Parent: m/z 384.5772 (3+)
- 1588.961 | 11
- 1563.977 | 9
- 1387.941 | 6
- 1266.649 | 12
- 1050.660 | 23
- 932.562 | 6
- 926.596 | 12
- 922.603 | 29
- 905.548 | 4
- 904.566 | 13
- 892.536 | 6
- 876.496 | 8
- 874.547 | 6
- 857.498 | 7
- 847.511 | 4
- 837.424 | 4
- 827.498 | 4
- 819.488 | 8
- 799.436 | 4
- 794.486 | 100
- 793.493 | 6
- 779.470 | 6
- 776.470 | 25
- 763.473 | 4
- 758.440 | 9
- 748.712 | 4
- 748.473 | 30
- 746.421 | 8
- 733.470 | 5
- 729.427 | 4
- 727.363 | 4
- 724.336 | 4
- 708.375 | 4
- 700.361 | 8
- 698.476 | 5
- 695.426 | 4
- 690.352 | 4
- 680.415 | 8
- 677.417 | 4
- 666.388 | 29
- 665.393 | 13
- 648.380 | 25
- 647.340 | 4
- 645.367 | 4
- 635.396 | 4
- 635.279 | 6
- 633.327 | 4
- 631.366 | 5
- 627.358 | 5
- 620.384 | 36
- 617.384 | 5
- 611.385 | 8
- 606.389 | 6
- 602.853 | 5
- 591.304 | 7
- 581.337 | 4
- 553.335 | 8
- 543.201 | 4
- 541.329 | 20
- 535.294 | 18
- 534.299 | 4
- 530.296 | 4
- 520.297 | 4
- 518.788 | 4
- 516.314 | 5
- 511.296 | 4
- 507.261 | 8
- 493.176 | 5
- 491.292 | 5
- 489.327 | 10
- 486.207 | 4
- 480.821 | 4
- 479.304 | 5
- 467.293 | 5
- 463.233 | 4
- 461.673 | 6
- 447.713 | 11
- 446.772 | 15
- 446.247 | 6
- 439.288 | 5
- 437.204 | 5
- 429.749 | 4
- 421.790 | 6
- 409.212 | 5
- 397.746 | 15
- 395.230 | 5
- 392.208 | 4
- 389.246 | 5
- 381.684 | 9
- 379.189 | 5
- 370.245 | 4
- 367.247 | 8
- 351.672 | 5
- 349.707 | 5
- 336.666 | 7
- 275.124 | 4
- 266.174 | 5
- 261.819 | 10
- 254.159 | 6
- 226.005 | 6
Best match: TKKPRPPSLK 80%
Neutral mass: 1150.710 Da
Peak identities: 395.23: PPSL internal; 397.75: y(7)++; 446.77: b(8)++; 479.30: KPRP internal; 535.29: PRPPS internal; 541.33: y(5); 648.38: PRPPSL internal; 680.42: y(6)-NH3; 776.47: y(7)-H2O; 794.49: y(7); 892.54: b(8); 904.57: y(8)-H2O; 905.55: y(8)-NH3; 1050.66: y(9)

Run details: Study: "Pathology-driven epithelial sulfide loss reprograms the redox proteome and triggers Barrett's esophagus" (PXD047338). Taxonomy: Homo sapiens. Experimental condition: material: esophageal biopsy. Digestion of the proteins employed trypsin. Which instrument? timsTOF Pro 2.